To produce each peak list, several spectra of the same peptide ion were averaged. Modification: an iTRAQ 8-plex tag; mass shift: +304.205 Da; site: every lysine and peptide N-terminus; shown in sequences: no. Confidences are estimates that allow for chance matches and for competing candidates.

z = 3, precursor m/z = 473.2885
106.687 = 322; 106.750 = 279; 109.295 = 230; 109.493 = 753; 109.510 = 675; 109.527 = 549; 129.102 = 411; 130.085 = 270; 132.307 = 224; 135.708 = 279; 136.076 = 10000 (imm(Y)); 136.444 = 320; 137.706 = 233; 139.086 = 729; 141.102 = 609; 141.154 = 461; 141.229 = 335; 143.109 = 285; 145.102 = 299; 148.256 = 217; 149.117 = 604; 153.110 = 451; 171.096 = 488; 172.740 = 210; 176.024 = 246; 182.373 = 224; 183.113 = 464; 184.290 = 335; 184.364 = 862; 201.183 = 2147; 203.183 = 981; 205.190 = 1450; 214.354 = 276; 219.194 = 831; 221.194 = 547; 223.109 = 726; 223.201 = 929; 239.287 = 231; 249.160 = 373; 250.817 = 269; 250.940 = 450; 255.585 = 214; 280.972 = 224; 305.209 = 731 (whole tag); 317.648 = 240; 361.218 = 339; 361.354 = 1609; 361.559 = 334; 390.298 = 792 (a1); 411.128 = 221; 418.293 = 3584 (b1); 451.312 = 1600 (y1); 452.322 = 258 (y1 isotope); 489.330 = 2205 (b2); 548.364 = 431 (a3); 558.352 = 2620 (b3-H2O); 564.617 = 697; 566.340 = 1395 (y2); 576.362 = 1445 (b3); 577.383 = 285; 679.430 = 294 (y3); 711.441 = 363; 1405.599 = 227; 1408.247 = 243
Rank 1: LASYLDK
Estimated probability: 99%
PTMs: only the fixed ones
Chemical formula: C51[13C]14H108N14[15N]2O18
Calculated mass: 1416.8438 Da
Intensity explained: 50%
Cleavages seen: 6 of 6
Order not shown by the fragments: none

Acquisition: The sample was taken from Arabidopsis thaliana. The experiment used HCD for fragmentation.